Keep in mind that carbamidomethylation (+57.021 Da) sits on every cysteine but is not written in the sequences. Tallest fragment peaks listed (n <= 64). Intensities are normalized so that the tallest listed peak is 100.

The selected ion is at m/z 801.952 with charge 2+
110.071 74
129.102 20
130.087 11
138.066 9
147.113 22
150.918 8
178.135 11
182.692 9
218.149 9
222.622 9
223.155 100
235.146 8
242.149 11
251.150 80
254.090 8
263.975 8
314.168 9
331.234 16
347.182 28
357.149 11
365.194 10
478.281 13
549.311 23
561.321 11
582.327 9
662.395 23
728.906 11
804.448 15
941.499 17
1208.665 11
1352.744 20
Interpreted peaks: 147.113 = y1 +K | 218.149 = y2 +A | 331.234 = y3 +L | 561.321 = y5 +TE | 804.448 = y7 +KD | 941.499 = y8 +H | 1352.744 = y12 | 251.150 = b2 +HI | 365.194 = b3 +N | 478.281 = b4 +L | 549.311 = b5 +A | 662.395 = b6 +I | 728.906 = b13++ | 129.102 = y1-H2O | 130.087 = y1-NH3 | 347.182 = b3-H2O | 223.155 = a2 | 314.168 = int ELA | 110.071 = imm(H)
Interpretation: HINLAIHKDTELAK 0.99
Calculated mass: 1601.8889 Da | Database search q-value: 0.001 | Protein match: Histone H2A (H312_02528, A0A059EZ12) | Location: 83-96 | Species: Anncaliia algerae | Measured neutral mass: 1601.889 Da

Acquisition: Source species: Anncaliia algerae. Spores germinated 2 h at 20 °C; polar tubes sonicated and purified by centrifugation; proteins extracted (total SDS/DTT, SDS, or sequential SDS then DTT), trypsin digested; nano-LC C18, Q Exactive HF-X, data-dependent acquisition, Mascot search. The sample: material: purified polar tubes from germinated spores; extract: 2.5% SDS extract. The digest was prepared with trypsin. The peptide ions were fragmented by HCD.